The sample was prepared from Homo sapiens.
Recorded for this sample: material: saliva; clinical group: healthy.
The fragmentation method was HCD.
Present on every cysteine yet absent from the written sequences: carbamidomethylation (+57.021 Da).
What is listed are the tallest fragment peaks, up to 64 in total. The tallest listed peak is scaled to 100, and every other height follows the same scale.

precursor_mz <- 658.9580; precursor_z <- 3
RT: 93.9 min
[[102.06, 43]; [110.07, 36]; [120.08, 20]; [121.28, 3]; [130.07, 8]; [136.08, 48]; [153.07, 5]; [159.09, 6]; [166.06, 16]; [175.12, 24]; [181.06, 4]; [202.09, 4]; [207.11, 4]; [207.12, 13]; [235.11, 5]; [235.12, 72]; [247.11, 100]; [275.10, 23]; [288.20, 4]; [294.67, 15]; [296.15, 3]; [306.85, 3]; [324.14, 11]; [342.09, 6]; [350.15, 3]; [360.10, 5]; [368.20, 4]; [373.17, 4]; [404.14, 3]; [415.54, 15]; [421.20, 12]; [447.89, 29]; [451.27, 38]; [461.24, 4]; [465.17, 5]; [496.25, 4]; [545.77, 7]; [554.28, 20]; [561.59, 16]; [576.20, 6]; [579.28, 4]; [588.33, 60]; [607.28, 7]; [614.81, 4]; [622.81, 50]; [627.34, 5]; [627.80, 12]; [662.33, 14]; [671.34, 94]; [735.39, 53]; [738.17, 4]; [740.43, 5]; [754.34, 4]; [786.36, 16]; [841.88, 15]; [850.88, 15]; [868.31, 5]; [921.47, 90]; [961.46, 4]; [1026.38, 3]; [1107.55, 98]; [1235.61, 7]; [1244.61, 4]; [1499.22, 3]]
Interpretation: [-17.0265]-QYEDDPHWWFHYLR
Estimated probability: 0.99
Alternative assignments: none
Modified residues: cyclisation to pyroglutamate on the N-terminus
Formula: C96H115N23O24
Monoisotopic mass: 1973.8485 Da
Precursor error: +1.8 ppm
Share of listed intensity explained: 85%
Source protein: Fibromodulin (FMOD, Q06828)
Taxon: Homo sapiens
Identified fragments:
[[102.06, 43] "imm. E"; [110.07, 36] "imm. H"; [120.08, 20] "imm. F"; [121.28, 3] "?"; [130.07, 8] "?"; [136.08, 48] "imm. Y"; [153.07, 5] "?"; [159.09, 6] "imm. W"; [166.06, 16] "?"; [175.12, 24] "y1"; [181.06, 4] "?"; [202.09, 4] "?"; [207.11, 4] "?"; [207.12, 13] "int PH-CO"; [235.11, 5] "?"; [235.12, 72] "int PH"; [247.11, 100] "a2"; [275.10, 23] "b2"; [288.20, 4] "y2"; [294.67, 15] "y4^2+"; [296.15, 3] "int HW-CO"; [306.85, 3] "?"; [324.14, 11] "int HW"; [342.09, 6] "int EDD-H2O"; [350.15, 3] "int DPH"; [360.10, 5] "int EDD"; [368.20, 4] "y5^2+"; [373.17, 4] "int WW"; [404.14, 3] "b3"; [415.54, 15] "?"; [421.20, 12] "int PHW"; [447.89, 29] "?"; [451.27, 38] "y3"; [461.24, 4] "y6^2+"; [465.17, 5] "int DDPH"; [496.25, 4] "?"; [545.77, 7] "y7-NH3^2+"; [554.28, 20] "y7^2+"; [561.59, 16] "?"; [576.20, 6] "?"; [579.28, 4] "?"; [588.33, 60] "y4"; [607.28, 7] "int PHWW"; [614.81, 4] "?"; [622.81, 50] "y8^2+"; [627.34, 5] "?"; [627.80, 12] "?"; [662.33, 14] "?"; [671.34, 94] "y9^2+"; [735.39, 53] "y5"; [738.17, 4] "?"; [740.43, 5] "?"; [754.34, 4] "int PHWWF"; [786.36, 16] "y11^2+"; [841.88, 15] "y12-H2O^2+"; [850.88, 15] "y12^2+"; [868.31, 5] "b7"; [921.47, 90] "y6"; [961.46, 4] "?"; [1026.38, 3] "?"; [1107.55, 98] "y7"; [1235.61, 7] "?"; [1244.61, 4] "y8"; [1499.22, 3] "?"]